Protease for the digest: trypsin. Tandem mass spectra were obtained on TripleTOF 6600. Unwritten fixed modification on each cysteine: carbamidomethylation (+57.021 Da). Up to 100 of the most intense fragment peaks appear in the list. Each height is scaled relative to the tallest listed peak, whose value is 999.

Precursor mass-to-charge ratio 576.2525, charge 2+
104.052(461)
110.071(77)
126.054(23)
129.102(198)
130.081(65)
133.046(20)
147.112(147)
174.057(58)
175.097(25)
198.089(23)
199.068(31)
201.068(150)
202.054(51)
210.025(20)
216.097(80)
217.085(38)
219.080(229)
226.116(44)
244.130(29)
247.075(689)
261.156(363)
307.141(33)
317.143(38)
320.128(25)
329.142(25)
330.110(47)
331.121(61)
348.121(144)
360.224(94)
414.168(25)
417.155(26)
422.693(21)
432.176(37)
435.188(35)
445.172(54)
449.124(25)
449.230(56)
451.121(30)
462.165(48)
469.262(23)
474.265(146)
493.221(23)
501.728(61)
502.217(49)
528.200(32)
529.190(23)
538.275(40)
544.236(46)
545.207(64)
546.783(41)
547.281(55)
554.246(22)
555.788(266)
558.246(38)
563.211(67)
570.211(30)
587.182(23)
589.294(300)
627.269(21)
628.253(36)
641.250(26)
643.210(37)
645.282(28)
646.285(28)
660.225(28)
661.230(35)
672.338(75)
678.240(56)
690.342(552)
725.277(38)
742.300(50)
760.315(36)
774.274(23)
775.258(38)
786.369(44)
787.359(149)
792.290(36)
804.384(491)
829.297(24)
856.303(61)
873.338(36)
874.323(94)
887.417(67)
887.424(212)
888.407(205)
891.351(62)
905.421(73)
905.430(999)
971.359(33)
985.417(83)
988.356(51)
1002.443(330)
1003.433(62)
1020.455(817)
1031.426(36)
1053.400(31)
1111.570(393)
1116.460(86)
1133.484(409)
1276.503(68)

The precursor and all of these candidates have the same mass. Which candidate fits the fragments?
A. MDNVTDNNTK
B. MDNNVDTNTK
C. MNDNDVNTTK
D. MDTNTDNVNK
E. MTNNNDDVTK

Answer: D
Matched b and y fragment ions: 4 for A, 4 for B, 2 for C, 16 for D and 2 for E.

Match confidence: 99%
Matched peaks: imm(M) (104.052) | y1-H2O (129.102) | y1 (147.112) | internal TN-H2O (198.089) | internal TN (216.097) | a2 (219.080) | y2-NH3 (244.130) | b2 (247.075) | y2 (261.156) | internal TNT (317.143) | a3 (320.128) | b3-H2O (330.110) | b3 (348.121) | y3 (360.224) | b4 (462.165) | y4 (474.265) | y9-H2O(2+) (501.728) | y9-NH3(2+) (502.217) | b5-H2O (545.207) | b5 (563.211) | y5 (589.294) | b6-H2O (660.225) | y6-H2O (672.338) | b6 (678.240) | y6 (690.342) | b7-H2O (774.274) | b7-NH3 (775.258) | y7-H2O (786.369) | y7-NH3 (787.359) | b7 (792.290) | y7 (804.384) | b8-H2O (873.338) | b8-NH3 (874.323) | y8-H2O (887.424) | y8-NH3 (888.407) | b8 (891.351) | y8 (905.430) | b9-NH3 (988.356) | y9-H2O (1002.443) | y9-NH3 (1003.433) | y9 (1020.455)